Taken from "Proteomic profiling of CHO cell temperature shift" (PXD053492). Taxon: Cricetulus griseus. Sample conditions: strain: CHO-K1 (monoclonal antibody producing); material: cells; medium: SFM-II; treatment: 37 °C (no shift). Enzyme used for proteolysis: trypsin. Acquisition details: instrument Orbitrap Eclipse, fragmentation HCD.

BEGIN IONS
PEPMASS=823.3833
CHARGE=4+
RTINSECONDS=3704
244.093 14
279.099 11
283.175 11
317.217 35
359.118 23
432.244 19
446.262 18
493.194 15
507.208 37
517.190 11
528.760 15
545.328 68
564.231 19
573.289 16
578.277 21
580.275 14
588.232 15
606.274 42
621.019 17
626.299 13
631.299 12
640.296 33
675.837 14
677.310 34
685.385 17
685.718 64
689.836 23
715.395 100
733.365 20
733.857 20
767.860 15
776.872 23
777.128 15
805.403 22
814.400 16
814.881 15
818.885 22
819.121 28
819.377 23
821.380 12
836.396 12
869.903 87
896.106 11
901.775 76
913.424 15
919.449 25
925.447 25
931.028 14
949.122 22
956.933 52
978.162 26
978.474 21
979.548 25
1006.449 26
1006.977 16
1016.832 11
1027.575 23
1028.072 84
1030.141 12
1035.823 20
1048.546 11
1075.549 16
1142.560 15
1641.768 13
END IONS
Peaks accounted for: {"b3": 244.09, "b4": 359.12, "y4": 446.26, "b6": 517.19, "y9++": 528.76, "y17+++": 580.28, "b7": 588.23, "b13-H2O++": 631.30, "b13++": 640.30, "b14++": 689.84, "y7": 733.37, "b16-H2O++": 767.86, "b16++": 776.87, "p-H2O++++": 818.89, "p-NH3++++": 819.12, "p-NH3++++ isotope": 819.38, "y16++": 821.38, "y24+++": 836.40, "y17++": 869.90, "y26+++": 901.78, "y18++": 913.42, "y8": 919.45, "y27+++": 925.45, "y28+++": 949.12, "y19++": 956.93, "y16": 1641.77}
Call: DAGDSAAPVKETHVSSPPSAGSGEHWTADLEGK
Match confidence: probable
Mods: none | Formula: C139H212N40O53 | Error: -2.5 ppm | Explained intensity: 40% | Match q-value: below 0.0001 | Neutral mass: 3289.504 Da | Order taken from the database: D1-G3, P8-V9, K10-H13, P18-E24, T27-D29, L30-K33